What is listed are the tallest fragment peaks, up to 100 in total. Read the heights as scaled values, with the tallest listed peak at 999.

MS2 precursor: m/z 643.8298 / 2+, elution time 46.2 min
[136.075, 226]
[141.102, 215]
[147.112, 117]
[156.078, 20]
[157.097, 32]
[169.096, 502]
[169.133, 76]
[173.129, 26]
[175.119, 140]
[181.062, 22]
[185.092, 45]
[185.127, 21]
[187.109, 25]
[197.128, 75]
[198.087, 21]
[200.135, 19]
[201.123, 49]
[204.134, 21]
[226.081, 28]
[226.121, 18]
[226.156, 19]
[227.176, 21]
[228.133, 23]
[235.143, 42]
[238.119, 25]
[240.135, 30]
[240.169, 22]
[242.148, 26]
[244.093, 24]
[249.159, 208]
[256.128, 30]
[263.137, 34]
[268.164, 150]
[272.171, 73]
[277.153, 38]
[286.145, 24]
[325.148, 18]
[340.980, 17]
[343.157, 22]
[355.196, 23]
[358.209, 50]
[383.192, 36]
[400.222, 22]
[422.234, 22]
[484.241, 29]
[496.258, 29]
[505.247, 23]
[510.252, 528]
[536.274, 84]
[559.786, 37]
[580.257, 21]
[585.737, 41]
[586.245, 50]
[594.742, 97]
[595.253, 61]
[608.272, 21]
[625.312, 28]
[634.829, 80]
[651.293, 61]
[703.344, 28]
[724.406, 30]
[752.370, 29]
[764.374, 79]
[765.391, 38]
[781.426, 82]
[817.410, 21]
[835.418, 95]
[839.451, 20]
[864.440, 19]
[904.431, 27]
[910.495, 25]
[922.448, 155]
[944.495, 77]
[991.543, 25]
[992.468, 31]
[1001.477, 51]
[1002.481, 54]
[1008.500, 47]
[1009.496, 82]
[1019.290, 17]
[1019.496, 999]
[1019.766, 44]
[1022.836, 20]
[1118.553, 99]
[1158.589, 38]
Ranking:
#1 APVPSALDTNSSK | 99%
Mods: none
Molecular formula: C54H91N15O21
Calculated monoisotopic mass: 1285.6514 Da
Precursor error: -4.9 ppm
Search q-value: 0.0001
Protein match: Galectin-3-binding protein (Lgals3bp, G3H3E4)
Position in protein: 531-543
Residues the ladder does not order: A1-P2, D8-S12
Identified fragments:
ion	m/z
y1 +K	147.112
y6	651.293
y7 +L	764.374
y8 +A	835.418
y9 +S	922.448
y10 +P	1019.496
y10(2+)	510.252
y11 +V	1118.553
y11(2+)	559.786
b2 +AP	169.096
b3 +V	268.164
y8-18	817.410
y9-18	904.431
y10-18	1001.477
y10-17	1002.481
a2	141.102
a3	240.169
precursor-18(2+)	634.829
internal-PS-28	157.097
internal-PV-28	169.133
internal-PS	185.092
internal-AL	185.127
internal-PV	197.128
internal-PSA-18	238.119
internal-PSA	256.128
internal-VPSA	355.196
internal-PSALD	484.241
Likely co-fragmented peptide: QDVYGPQPQVR [z=2] - y1 175.119, b2 244.093, b3 343.157, y6 724.406, y7 781.426, y8 944.495, y10 1158.589

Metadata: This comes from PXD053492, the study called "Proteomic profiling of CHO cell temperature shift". The sample was prepared from Cricetulus griseus. Sample details: strain: CHO-K1 (monoclonal antibody producing); material: cells; medium: SFM-II; treatment: temperature shift to 31 °C. The sample was digested using trypsin. Instrument: Orbitrap Eclipse (fragmentation by HCD).